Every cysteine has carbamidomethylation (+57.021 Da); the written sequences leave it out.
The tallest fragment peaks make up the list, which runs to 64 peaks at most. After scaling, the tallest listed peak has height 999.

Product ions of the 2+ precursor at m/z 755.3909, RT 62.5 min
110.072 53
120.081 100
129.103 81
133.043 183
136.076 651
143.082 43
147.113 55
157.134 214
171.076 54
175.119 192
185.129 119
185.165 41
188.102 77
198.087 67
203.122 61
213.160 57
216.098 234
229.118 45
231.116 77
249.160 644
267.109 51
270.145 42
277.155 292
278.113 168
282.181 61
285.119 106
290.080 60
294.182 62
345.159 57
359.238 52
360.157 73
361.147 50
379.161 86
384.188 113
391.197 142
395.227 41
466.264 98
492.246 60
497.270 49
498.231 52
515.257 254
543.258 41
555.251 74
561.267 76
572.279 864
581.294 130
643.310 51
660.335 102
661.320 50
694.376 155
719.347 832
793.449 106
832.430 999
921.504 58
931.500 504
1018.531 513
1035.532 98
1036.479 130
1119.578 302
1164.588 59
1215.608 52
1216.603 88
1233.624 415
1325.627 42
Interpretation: LYNTSVLFGPGGER
Confidence: near certain, 99%
Mods: none
Mass error: +3.2 ppm
Cleavages seen: 9 of 13
Species: Myxococcus xanthus
Neutral mass: 1508.767 Da
Order not fixed by the main ion series: L1-Y2, P10-E13
Peak assignments:
m/z 120.081: immonium F
m/z 136.076: immonium Y
m/z 175.119: y1
m/z 185.165: internal VL-CO
m/z 188.102: internal NT-CO
m/z 198.087: internal NT-H2O
m/z 213.160: internal VL
m/z 216.098: internal NT
m/z 249.160: a2
m/z 277.155: b2
m/z 278.113: internal YN
m/z 379.161: internal YNT
m/z 391.197: b3
m/z 492.246: b4
m/z 498.231: y5-NH3
m/z 515.257: y5
m/z 555.251: y6-NH3
m/z 561.267: b5-H2O
m/z 572.279: y6
m/z 660.335: b6-H2O
m/z 661.320: b6-NH3
m/z 719.347: y7
m/z 832.430: y8
m/z 931.500: y9
m/z 1018.531: y10
m/z 1119.578: y11
m/z 1215.608: y12-H2O
m/z 1216.603: y12-NH3
m/z 1233.624: y12
Probable second peptide in the scan: ALCENQVIDATFK, 2+, precursor 754.88. Ions: y1 147.113, b2 185.129, y2 294.182, b3 345.159, y3 395.227, y4 466.264, y5 581.294, y6 694.376, y7 793.449, y8 921.504, y10 1164.588

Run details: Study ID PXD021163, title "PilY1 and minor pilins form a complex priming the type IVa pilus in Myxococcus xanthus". This one is from Myxococcus xanthus DK 1622. Experimental condition: strain: DK1622 derivative. Enzyme: trypsin. Data were collected on Q Exactive.